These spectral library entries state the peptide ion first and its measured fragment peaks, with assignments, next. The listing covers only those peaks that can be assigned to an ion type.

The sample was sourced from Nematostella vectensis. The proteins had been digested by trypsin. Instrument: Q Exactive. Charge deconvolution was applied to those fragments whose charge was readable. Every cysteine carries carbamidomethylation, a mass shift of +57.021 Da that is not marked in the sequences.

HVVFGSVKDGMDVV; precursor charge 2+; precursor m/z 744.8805
104.053 5 immonium M
110.072 80 immonium H
120.081 13 immonium F
187.108 5 internal SV
209.140 100 a(2)
237.135 98 b(2)
304.097 5 internal DGM
318.192 43 b(3)-H2O
336.202 26 b(3)
419.121 6 internal DGMD
483.271 7 b(4)
485.258 6 b(9) 2+
628.290 6 b(12)-NH3 2+
686.336 6 b(13) 2+
708.375 9 b(7)-H2O
726.384 14 b(7)
763.363 8 y(7)
1006.480 11 y(10)
1135.547 10 y(11)-H2O
1153.543 15 y(11)
1252.627 35 y(12)
1272.601 20 b(12)
Match confidence: 0.99

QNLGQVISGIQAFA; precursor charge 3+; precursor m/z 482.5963
101.071 13 a(1)
120.081 100 immonium F
143.118 6 internal LG-CO
171.113 4 internal LG
172.109 2 internal QA-CO
186.087 2 internal GQ
200.103 6 internal QA
201.123 2 internal IS
219.112 3 y(2)-H2O
225.099 1 b(2)-H2O
228.134 4 internal NL
237.123 11 y(2)
240.133 1 internal ISG-H2O
242.151 6 internal IQ
243.109 6 b(2)
258.145 9 internal ISG
299.171 9 internal LGQ
338.182 1 b(3)-H2O
339.165 7 b(3)-NH3
356.192 4 b(3)
370.208 2 internal GIQA
386.203 5 internal SGIQ
396.187 6 b(4)-NH3
413.215 9 b(4)
436.222 2 y(4)
523.260 6 b(5)-H2O
524.247 10 b(5)-NH3
541.273 13 b(5)
612.351 1 a(6)
622.335 6 b(6)-H2O
623.315 19 b(6)-NH3
640.341 19 b(6)
736.399 5 b(7)-NH3
753.428 6 b(7)
879.469 8 b(9)-H2O
880.450 4 b(9)-NH3
897.474 5 b(9)
Match confidence: 0.99

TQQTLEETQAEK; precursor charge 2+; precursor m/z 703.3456
101.071 26 immonium Q
102.055 5 immonium E
129.102 23 y(1)-H2O
130.086 11 y(1)-NH3
147.113 17 y(1)
187.145 5 internal TL-CO
202.119 10 a(2)
212.103 22 b(2)-H2O
213.087 12 b(2)-NH3
215.139 3 internal TL
230.113 100 b(2)
243.133 6 internal LE
258.144 5 y(2)-H2O
276.156 6 y(2)
340.160 5 b(3)-H2O
341.145 12 b(3)-NH3
347.192 15 y(3)
358.173 15 b(3)
441.208 9 b(4)-H2O
458.225 4 y(4)-NH3
459.219 7 b(4)
475.253 9 y(4)
576.301 26 y(5)
643.818 9 y(11)-H2O 2+
644.325 10 y(11)-H2O 2+ iso1
684.315 4 b(6)-NH3
705.339 29 y(6)
816.367 9 y(7)-H2O
834.383 46 y(7)
947.466 37 y(8)
1048.514 54 y(9)
1158.565 32 y(10)-H2O
1159.546 31 y(10)-NH3
1176.572 45 y(10)
Match confidence: 0.99

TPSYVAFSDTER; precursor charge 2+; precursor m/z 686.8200
102.055 11 immonium E
120.081 53 immonium F
136.076 25 immonium Y
171.113 34 a(2)
175.119 24 y(1)
199.108 30 b(2)
268.128 15 b(3)-H2O
286.139 11 b(3)
348.155 11 internal PSY
405.211 12 y(3)
421.208 14 a(4)
431.192 11 b(4)-H2O
449.201 18 b(4)
548.270 8 b(5)
607.268 16 y(5)
636.302 8 y(11) 2+
754.338 39 y(6)
825.372 100 y(7)
924.439 72 y(8)
1087.499 25 y(9)
1174.542 24 y(10)
Match confidence: 0.99